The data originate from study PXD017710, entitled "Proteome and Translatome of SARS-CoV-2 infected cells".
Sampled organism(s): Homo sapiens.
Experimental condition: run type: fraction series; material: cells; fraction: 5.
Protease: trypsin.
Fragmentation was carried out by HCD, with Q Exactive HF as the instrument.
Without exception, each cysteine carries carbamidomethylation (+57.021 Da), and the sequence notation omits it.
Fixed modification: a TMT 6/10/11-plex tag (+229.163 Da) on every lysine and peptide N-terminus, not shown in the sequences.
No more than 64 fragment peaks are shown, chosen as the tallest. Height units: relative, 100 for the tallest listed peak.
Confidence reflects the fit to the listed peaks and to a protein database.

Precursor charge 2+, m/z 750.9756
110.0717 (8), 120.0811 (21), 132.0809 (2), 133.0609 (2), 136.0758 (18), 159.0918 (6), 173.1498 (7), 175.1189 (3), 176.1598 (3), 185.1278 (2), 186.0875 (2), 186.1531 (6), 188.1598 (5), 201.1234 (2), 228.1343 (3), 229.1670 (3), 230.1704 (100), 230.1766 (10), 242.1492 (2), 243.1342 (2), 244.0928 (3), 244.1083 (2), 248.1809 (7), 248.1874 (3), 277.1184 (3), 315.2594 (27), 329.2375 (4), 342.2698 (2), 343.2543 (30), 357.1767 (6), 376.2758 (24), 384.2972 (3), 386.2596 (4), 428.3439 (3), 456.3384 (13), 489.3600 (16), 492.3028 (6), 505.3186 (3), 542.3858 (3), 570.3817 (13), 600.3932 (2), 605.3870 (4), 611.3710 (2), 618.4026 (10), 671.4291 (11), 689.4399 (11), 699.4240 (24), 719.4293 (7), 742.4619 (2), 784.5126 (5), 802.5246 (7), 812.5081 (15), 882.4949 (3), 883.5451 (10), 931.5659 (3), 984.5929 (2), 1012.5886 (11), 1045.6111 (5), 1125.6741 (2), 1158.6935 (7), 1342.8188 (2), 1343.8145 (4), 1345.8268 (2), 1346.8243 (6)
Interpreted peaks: 376.2758 y1 +K, 489.3600 y2 +L, 618.4026 y3 +E, 689.4399 y4 +A, 802.5246 y5 +L, 931.5659 y6 +E, 1045.6111 y7 +N, 1158.6935 y8 +L, 343.2543 b1 +I, 456.3384 b2 +L, 570.3817 b3 +N, 699.4240 b4 +E, 812.5081 b5 +L, 883.5451 b6 +A, 1012.5886 b7 +E, 1125.6741 b8 +L, 600.3932 y3-H2O, 671.4291 y4-H2O, 784.5126 y5-H2O, 315.2594 a1, 428.3439 a2, 542.3858 a3, 984.5929 a7, 742.4619 precursor-NH3++, 185.1278 internal LA, 228.1343 internal LN, 243.1342 internal EL, 244.0928 internal NE, 357.1767 internal LNE, 230.1704 intact tag
Proposed sequence: ILNELAELK (very strong, 99%)
Modified residues: only the fixed ones | Theoretical neutral mass: 1499.9329 Da | Bonds covered: 8 of 8 | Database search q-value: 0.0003 | From protein: Protein diaphanous homolog 2 (DIAPH2, O60879)